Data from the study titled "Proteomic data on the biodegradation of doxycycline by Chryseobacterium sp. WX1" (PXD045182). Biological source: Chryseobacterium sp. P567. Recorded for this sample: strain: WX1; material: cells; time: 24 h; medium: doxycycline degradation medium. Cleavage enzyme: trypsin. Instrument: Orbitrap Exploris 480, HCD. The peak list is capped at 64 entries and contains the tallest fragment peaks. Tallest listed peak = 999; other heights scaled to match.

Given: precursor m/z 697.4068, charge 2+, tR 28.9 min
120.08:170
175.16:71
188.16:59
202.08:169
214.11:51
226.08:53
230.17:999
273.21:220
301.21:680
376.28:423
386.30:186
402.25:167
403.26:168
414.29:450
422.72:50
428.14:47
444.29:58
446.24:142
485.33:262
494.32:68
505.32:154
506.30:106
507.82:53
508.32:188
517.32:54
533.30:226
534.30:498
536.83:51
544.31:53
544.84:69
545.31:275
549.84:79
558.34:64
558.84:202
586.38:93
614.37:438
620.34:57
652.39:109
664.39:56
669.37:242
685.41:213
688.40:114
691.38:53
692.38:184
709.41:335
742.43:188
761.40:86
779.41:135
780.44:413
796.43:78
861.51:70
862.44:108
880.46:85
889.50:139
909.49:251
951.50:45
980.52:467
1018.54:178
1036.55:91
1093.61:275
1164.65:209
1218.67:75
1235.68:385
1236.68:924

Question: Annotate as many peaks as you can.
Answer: 376.28 y1 +K(tmt); 505.32 y2 +E; 652.39 y3 +F; 709.41 y4 +G; 780.44 y5 +A; 909.49 y6 +E; 980.52 y7 +A; 1093.61 y8 +I; 301.21 b1 +(tmt)-A; 414.29 b2 +I; 485.33 b3 +A; 614.37 b4 +E; 685.41 b5 +A; 742.43 b6 +G; 889.50 b7 +F; 1018.54 b8 +E; 692.38 y4-NH3; 446.24 y6-H2O²⁺; 273.21 a1; 386.30 a2; 586.38 a4; 688.40 parent-H2O²⁺; 120.08 F immonium; 230.17 cleaved tag

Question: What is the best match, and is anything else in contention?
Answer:
- (tmt)-AIAEAGFEK(tmt), probability 99%

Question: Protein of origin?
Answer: Outer membrane protein beta-barrel domain-containing protein (EU348_02110, A0A411DI39, Chryseobacterium indologenes), residues 73 to 81 (other genes whose proteins hold it: 1).